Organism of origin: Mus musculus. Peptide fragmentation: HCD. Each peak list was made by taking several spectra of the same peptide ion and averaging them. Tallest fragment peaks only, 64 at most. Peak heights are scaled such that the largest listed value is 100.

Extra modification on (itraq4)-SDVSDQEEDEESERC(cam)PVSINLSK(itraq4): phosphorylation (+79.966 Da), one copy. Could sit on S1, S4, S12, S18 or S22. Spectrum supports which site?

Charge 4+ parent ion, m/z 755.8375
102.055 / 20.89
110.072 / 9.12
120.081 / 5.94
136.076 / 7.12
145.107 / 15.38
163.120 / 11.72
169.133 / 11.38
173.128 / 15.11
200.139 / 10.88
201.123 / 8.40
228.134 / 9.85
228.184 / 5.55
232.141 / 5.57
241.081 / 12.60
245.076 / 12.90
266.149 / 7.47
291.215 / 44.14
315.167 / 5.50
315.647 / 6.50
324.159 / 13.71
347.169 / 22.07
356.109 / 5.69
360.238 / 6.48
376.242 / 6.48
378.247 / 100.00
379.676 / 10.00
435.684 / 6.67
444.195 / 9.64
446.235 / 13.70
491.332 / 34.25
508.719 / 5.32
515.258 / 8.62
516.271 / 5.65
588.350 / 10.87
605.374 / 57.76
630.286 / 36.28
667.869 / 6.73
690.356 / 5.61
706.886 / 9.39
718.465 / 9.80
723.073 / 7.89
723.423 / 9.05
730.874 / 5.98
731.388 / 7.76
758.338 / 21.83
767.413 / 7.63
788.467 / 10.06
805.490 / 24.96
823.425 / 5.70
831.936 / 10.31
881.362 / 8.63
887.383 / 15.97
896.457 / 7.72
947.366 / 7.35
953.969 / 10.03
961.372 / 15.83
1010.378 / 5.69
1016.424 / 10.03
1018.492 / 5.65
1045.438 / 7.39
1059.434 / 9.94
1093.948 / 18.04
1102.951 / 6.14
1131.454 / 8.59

The site is S4: (itraq4)-SDVS(ph)DQEEDEESERC(cam)PVSINLSK(itraq4). Localization to S4 is in line with b1+ at 232.141, b2+ at 347.169 and b3+ at 446.235; localization to S1 is not. Evidence: y13++ at 831.936, y14++ at 896.457 and y15++ at 953.969. Fits S4. Does not fit S12. A modification at S4 accounts for y6+ at 805.490, y13++ at 831.936 and y15++ at 953.969, whereas one at S18 does not.

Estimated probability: 99%
What each peak is:
ion	m/z
E immonium	102.06
whole tag	145.11
SI-CO internal	173.13
IN-CO internal	200.14
SI internal	201.12
IN internal	228.13
b1+	232.14
ED internal	245.08
y1+	291.22
SIN internal	315.17
b2+	347.17
y2-H2O+	360.24
y2+	378.25
C(cam)PVS internal	444.20
b3+	446.24
y3+	491.33
b4-H3PO4+	515.26
y4-NH3+	588.35
y4+	605.37
b5-H3PO4+	630.29
y5+	718.47
b6-H3PO4+	758.34
y12++	767.41
y6-NH3+	788.47
y6+	805.49
y13-NH3++	823.43
y13++	831.94
b14-H3PO4++	881.36
b7-H3PO4+	887.38
y14++	896.46
y15++	953.97
b15-H3PO4++	961.37
b8-H3PO4+	1016.42
y16++	1018.49
b17-H3PO4++	1059.43
b18-H3PO4++	1102.95
b9-H3PO4+	1131.45